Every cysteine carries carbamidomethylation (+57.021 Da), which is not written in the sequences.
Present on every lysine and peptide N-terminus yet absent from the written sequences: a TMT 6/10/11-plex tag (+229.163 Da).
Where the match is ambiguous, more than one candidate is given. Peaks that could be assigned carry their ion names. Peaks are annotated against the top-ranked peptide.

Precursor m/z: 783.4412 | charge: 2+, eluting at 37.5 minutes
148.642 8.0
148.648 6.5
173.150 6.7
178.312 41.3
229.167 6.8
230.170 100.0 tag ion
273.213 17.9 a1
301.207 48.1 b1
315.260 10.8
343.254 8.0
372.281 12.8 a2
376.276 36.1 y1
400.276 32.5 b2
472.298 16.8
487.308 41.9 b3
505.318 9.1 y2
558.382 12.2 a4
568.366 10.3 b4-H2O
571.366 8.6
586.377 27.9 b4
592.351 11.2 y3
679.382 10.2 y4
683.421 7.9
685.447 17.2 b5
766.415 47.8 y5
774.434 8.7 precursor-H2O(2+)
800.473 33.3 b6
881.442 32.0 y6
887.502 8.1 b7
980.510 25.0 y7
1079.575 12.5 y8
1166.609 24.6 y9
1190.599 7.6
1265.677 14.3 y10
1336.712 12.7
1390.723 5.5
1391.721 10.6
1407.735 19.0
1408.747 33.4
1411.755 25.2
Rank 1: AVSVVDSSSEK - 99%
Modifications: only the fixed ones
Elemental formula: C61[13C]8H118N14[15N]2O24
Calculated monoisotopic mass: 1564.8714 Da
Error: -2.3 ppm
Observed mass: 1564.868 Da
Stretches of unproven order: none

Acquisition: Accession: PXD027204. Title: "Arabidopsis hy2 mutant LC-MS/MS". Organism of origin: Arabidopsis thaliana. Seedlings lysed in urea/SDS buffer, FASP digestion, TMT6 labelling, offline pre-fractionation on Ultimate 3000, nano-LC-MS/MS on Orbitrap Fusion Lumos with EASY-nLC; Proteome Discoverer 2.1 and Scaffold Q+. Conditions of this sample: strain: Col-4; material: seedlings; genotype: wild type; medium: half-strength Murashige and Skoog, 1% sucrose, agar; fraction: 5. Enzyme: trypsin. Instrument and fragmentation method: Orbitrap Fusion Lumos, HCD.